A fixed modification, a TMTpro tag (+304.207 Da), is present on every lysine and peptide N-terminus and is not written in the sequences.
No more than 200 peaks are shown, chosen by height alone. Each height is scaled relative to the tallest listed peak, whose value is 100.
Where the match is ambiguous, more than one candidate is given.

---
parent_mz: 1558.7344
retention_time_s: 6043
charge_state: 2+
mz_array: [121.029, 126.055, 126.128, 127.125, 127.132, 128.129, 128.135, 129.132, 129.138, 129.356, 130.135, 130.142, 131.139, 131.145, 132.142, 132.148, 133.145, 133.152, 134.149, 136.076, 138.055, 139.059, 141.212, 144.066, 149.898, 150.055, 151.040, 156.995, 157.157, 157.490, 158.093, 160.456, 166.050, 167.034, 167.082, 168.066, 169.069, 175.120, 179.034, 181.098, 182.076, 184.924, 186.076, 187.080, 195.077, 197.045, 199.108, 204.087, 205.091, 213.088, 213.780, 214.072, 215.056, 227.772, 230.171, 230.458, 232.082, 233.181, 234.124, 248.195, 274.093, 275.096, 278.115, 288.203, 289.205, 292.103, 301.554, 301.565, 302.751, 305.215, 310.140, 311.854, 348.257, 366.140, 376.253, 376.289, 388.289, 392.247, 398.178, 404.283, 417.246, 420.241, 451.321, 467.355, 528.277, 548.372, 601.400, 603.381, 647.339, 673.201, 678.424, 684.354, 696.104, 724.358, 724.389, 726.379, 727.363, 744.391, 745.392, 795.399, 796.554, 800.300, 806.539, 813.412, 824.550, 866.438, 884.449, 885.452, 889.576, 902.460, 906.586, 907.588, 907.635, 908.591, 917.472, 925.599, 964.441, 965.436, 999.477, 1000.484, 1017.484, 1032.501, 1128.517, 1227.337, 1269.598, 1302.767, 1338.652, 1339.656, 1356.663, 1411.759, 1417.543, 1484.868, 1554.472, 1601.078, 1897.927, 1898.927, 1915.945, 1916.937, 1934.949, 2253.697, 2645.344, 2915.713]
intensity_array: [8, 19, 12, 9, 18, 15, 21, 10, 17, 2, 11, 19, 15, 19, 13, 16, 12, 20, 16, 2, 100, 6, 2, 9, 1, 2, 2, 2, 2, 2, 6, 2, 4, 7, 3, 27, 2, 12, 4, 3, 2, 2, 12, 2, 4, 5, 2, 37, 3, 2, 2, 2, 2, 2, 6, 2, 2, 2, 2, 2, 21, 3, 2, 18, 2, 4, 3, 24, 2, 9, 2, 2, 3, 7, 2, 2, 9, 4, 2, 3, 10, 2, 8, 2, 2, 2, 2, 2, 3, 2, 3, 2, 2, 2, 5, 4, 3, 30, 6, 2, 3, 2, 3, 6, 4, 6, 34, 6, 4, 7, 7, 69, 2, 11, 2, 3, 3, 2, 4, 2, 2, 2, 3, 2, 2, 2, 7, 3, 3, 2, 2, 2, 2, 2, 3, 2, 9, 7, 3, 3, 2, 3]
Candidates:
1) SKTPPS[Phospho]NLS[Phospho]PIEDAS[Phospho]PTEELR: 80%
2) SKT[Phospho]PPSNLS[Phospho]PIEDAS[Phospho]PTEELR: 15%
Too few site-determining ions to place the modification firmly.
Protein: Protein bassoon (Bsn, O88737)
Protein positions: 1100-1120
Species: Mus musculus
Fragment assignments for the first candidate: 907.59 b3-H2O, 884.45 y8-H3PO4, 744.39 y6, 128.14 reporter, 133.15 reporter, 131.15 reporter, 130.14 reporter, 288.20 y2, 127.13 reporter, 129.14 reporter, 132.15 reporter, 134.15 reporter, 128.13 reporter, 131.14 reporter, 132.14 reporter, 133.15 reporter, 126.13 reporter, 175.12 y1, 130.14 reporter, 908.59 b3-H2O iso1, 417.25 y3, 129.13 reporter, 127.13 reporter, 305.22 tag ion, 1338.65 y12-H3PO4, 885.45 y8-H3PO4 iso1, 158.09 y1-NH3, 813.41 y7-H3PO4, 745.39 y6 iso1, 392.25 b1, 824.55 b2, 726.38 y6-H2O, 999.48 y9-H3PO4, 727.36 y6-NH3, 796.55 a2, 1128.52 y10-H3PO4, 806.54 b2-H2O, 925.60 b3, 1339.66 y12-H3PO4 iso1, 647.34 y5, 1000.48 y9-H3PO4 iso1, 528.28 y4-H2O, 1302.77 b7-H3PO4, 289.21 y2 iso1

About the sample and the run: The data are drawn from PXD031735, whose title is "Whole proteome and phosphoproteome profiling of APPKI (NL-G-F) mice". The sample was taken from Mus musculus. Conditions of this sample: material: brain. Digestion of the proteins employed trypsin. Spectra were recorded on Q Exactive HF using HCD fragmentation.